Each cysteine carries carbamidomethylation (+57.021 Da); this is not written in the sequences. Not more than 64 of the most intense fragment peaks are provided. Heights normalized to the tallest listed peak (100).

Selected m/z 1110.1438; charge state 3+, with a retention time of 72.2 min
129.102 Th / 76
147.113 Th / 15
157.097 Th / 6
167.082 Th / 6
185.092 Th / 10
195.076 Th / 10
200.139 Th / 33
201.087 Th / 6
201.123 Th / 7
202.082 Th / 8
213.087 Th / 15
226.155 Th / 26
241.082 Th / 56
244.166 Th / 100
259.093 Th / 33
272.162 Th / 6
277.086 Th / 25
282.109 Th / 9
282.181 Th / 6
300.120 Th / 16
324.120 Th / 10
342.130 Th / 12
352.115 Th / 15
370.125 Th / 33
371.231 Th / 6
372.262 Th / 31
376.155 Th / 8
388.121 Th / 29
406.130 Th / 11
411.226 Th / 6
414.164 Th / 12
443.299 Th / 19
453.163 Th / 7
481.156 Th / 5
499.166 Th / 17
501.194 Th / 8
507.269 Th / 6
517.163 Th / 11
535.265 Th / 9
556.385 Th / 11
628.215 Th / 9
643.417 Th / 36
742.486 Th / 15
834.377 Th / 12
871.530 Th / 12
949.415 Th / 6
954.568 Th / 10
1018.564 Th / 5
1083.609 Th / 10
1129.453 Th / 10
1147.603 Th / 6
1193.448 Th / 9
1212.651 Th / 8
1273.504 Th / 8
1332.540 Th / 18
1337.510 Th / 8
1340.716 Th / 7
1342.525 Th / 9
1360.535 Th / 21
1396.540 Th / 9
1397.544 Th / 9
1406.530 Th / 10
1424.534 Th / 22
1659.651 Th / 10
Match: (pyro)-QEEEEM(ox)DFRSGSPSDNSGAEEM(ox)EVSLAKPK - high, 99%
PTMs: cyclisation to pyroglutamate on the N-terminus, oxidation on M6 and oxidation on M22
Calculated mass: 3327.4031 Da
Precursor mass error: +1.9 ppm
Share of listed intensity explained: 89%
Protein: RAC-alpha serine/threonine-protein kinase (AKT1, P31749)
Residues: 113-142
Labelled peaks: 129.102 [y1-18], 147.113 [y1], 157.097 [int(SP-28)], 167.082 [int(SP-18)], 185.092 [int(SP)], 200.139 [int(AK)], 201.087 [int(AE)], 201.123 [int(SL)], 202.082 [int(NS)], 213.087 [a2], 226.155 [y2-18], 241.082 [b2], 244.166 [y2], 259.093 [int(EE)], 272.162 [int(SLA)], 277.086 [int(EM(ox))], 282.109 [int(PSD-18)], 300.120 [int(PSD)], 342.130 [a3], 352.115 [b3-18], 370.125 [b3], 371.231 [int(VSLA)], 372.262 [y3], 376.155 [int(M(ox)EV)], 388.121 [int(EEM(ox)-18)], 406.130 [int(EEM(ox))], 414.164 [int(PSDN)], 443.299 [y4], 481.156 [b4-18], 499.166 [b4], 501.194 [int(PSDNS)], 556.385 [y5], 628.215 [b5], 643.417 [y6], 742.486 [y7], 871.530 [y8], 954.568 [y9-64], 1018.564 [y9], 1083.609 [y10-64], 1129.453 [b9-64], 1147.603 [y10], 1193.448 [b9], 1212.651 [y11-64], 1273.504 [b11-64], 1337.510 [b11], 1340.716 [y13-64], 1360.535 [b12-64], 1396.540 [a12], 1397.544 [a12 isotope], 1406.530 [b12-18], 1424.534 [b12], 1659.651 [b15-64]

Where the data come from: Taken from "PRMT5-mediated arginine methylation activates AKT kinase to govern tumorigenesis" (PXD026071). Sample organism: Homo sapiens. Recorded for this sample: strain: HEK293T; material: cells; genotype: HA-AKT1 overexpression; time: 48 h post transfection; extract: HA immunoprecipitation, AKT1 gel band. Proteolysis was carried out with trypsin. Instrument: Orbitrap Fusion Lumos (fragmentation by HCD).